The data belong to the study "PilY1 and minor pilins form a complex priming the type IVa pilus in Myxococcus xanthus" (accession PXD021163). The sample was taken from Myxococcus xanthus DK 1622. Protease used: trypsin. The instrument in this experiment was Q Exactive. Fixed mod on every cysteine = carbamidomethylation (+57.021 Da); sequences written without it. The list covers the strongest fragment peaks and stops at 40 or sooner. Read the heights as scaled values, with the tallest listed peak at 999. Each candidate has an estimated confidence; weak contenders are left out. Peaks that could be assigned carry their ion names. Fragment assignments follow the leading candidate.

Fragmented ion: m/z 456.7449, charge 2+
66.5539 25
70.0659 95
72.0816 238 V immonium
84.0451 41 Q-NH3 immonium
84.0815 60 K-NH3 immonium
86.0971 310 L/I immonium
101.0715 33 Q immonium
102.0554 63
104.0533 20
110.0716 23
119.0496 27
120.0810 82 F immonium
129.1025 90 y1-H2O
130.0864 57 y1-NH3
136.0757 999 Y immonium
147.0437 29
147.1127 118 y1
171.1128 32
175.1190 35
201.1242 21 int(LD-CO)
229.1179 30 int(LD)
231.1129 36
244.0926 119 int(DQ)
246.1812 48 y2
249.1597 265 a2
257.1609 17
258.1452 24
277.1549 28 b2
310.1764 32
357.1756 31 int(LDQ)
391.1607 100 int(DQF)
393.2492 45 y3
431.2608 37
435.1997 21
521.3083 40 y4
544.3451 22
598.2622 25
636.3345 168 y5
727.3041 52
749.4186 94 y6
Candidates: {"YLDQFVK": 0.99}
Mods: none
Calculated monoisotopic mass: 911.4753 Da
Share of listed intensity explained: 83%
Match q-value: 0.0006
Stretches of unproven order: none